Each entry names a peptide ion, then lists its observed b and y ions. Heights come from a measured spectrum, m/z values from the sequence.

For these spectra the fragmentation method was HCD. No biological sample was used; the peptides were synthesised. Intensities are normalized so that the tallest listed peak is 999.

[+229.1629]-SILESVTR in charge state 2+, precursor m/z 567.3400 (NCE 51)
[430.286,999] <b2>
[317.202,939] <b1>
[175.119,909] <y1>
[543.370,659] <b3>
[672.413,619] <b4>
[462.267,270] <y4>
[276.167,160] <y2>
[759.445,150] <b5>
[591.310,70] <y5>
[375.235,60] <y3>
[704.394,50] <y6>
[817.478,20] <y7>

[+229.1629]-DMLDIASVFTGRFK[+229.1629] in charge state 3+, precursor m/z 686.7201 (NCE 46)
[704.349,999] <b4>
[345.197,539] <b1>
[376.276,310] <y1>
[476.238,310] <b2>
[523.344,210] <y2>
[817.433,180] <b5>
[589.322,140] <b3>
[888.470,120] <b6>
[677.906,60] <y10++>
[837.514,60] <y5>
[975.502,60] <b7>
[984.583,60] <y6>
[1241.720,50] <y9>
[621.364,40] <y9++>
[1170.683,40] <y8>
[768.408,30] <b12++>

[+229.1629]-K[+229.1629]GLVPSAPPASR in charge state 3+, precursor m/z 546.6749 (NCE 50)
[322.728,999] <b2++>
[379.270,899] <b3++>
[175.119,709] <y1>
[527.294,569] <y5>
[428.805,549] <b4++>
[782.416,430] <y8>
[430.241,410] <y4>
[644.450,370] <b2>
[294.218,280] <b1++>
[520.847,260] <b6++>
[587.428,260] <b1>
[685.363,260] <y7>
[757.534,230] <b3>
[598.331,170] <y6>
[262.151,120] <y2>
[856.602,120] <b4>
[333.188,70] <y3>
[215.624,50] <y4++>
[264.150,50] <y5++>
[556.366,50] <b7++>
[1051.589,50] <y11>
[477.331,40] <b5++>
[881.484,40] <y9>
[1040.687,20] <b6>
[994.568,10] <y10>

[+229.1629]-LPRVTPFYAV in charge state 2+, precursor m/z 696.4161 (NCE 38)
[602.358,999] <b8++>
[520.826,639] <b7++>
[637.877,509] <b9++>
[343.254,400] <b1>
[1049.578,330] <y9>
[189.123,270] <y2>
[1040.645,240] <b7>
[118.086,130] <y1>
[398.766,120] <b5++>
[1203.709,90] <b8>
[596.308,70] <y5>
[796.524,70] <b5>
[352.187,50] <y3>
[447.292,50] <b6++>
[596.408,50] <b3>
[695.477,20] <b4>
[1274.746,20] <b9>
[893.577,10] <b6>

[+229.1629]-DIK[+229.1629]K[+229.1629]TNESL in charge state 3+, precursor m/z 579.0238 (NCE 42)
[345.197,999] <b1>
[695.937,579] <y8++>
[639.395,240] <y7++>
[458.281,220] <b2>
[132.102,140] <y1>
[920.525,140] <y6>
[219.134,120] <y2>
[694.447,100] <b6++>
[758.969,80] <b7++>
[408.273,60] <b3++>
[815.539,40] <b3>

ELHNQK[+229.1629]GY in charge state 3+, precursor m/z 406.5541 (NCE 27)
[182.081,999] <y1>
[239.103,666] <y2>
[596.361,285] <y3>
[490.280,250] <b6++>
[518.790,178] <b7++>
[380.193,143] <b3>
[488.264,107] <y6++>
[622.294,59] <b5>
[838.462,48] <y5>

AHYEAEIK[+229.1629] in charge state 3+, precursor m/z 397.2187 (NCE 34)
[376.276,999] <y1>
[209.103,410] <b2>
[489.360,240] <y2>
[372.167,220] <b3>
[501.209,160] <b4>
[572.246,110] <b5>
[701.289,40] <b6>
[618.402,10] <y3>

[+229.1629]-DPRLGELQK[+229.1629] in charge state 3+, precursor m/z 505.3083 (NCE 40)
[345.197,999] <b1>
[585.364,729] <y8++>
[376.276,130] <y1>
[504.334,120] <y2>
[617.418,80] <y3>
[803.482,60] <y5>
[916.567,60] <y6>
[449.253,30] <b6++>
[299.679,20] <b3++>
[746.461,20] <y4>
[536.837,10] <y7++>

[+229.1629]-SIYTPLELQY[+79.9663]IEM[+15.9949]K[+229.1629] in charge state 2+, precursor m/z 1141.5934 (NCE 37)
[593.350,999] <b3>
[694.397,979] <b4>
[430.286,759] <b2>
[317.202,749] <b1>
[376.276,669] <y1>
[1033.577,310] <b7>
[904.534,210] <b6>
[1146.661,120] <b8>
[523.311,110] <y2>
[1274.719,90] <b9>
[652.354,80] <y3>
[765.438,80] <y4>

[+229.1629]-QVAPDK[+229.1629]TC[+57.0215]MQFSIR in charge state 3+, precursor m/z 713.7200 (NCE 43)
[358.229,999] <b1>
[175.119,859] <y1>
[457.297,539] <b2>
[528.334,370] <b3>
[120.081,200] <imm F>
[679.879,130] <b8++>
[700.373,130] <y9++>
[740.414,130] <b5>
[288.203,90] <y2>
[806.413,90] <y11++>
[549.340,80] <b6++>
[599.863,80] <b7++>
[650.362,80] <y5>
[809.428,80] <b10++>
[941.433,80] <y7>
[375.235,60] <y3>
[745.399,60] <b9++>
[781.403,60] <y6>
[522.303,50] <y4>
[841.931,50] <y12++>
[1042.481,50] <y8>
[1611.818,30] <y11>

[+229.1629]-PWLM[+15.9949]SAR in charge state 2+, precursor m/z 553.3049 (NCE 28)
[175.119,999] <y1>
[513.302,330] <b2>
[626.386,310] <b3>
[931.491,270] <b6>
[773.422,190] <b4>
[860.454,160] <b5>
[246.156,120] <y2>
[333.188,110] <y3>
[779.387,110] <y6>
[593.308,70] <y5>

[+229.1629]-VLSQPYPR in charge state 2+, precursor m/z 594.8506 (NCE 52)
[329.239,999] <b1>
[442.323,599] <b2>
[175.119,500] <y1>
[529.355,483] <b3>
[272.172,450] <y2>
[657.413,233] <b4>
[532.288,150] <y4>
[435.235,33] <y3>
[747.378,33] <y6>
[860.462,33] <y7>